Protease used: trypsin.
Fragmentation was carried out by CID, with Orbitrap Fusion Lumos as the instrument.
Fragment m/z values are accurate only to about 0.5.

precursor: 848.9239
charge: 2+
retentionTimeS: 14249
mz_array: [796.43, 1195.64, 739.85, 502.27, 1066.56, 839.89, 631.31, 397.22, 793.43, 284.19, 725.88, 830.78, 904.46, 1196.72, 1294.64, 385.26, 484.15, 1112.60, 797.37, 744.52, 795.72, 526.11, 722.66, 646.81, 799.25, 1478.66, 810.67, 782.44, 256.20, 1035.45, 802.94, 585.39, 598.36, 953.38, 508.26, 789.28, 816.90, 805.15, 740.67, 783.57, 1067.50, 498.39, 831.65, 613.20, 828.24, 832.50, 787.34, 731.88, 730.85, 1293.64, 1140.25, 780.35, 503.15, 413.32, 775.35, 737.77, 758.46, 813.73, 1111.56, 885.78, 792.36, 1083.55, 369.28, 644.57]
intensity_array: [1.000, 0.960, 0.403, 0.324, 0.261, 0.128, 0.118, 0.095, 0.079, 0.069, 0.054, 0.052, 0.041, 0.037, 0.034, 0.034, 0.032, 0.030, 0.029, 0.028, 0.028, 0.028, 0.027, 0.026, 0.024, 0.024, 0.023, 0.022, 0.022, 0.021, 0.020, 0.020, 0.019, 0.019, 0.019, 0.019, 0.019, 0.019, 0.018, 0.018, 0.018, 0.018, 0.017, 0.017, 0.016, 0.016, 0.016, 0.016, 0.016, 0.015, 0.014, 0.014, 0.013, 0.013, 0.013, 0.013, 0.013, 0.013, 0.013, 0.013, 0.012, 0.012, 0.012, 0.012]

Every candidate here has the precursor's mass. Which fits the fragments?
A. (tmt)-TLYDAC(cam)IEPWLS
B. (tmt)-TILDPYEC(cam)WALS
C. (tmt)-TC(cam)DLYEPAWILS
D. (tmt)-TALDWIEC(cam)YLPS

Option A.

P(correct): 0.99
Ions assigned:
- y4, 502.27
- y4 isotope, 503.15
- y5, 631.31
- y6, 744.52
- b5, 793.43
- prec-H2O²⁺, 839.89
- y7, 904.46
- b7, 1066.56
- b7 isotope, 1067.50
- b8, 1195.64
- b8 isotope, 1196.72
- b10, 1478.66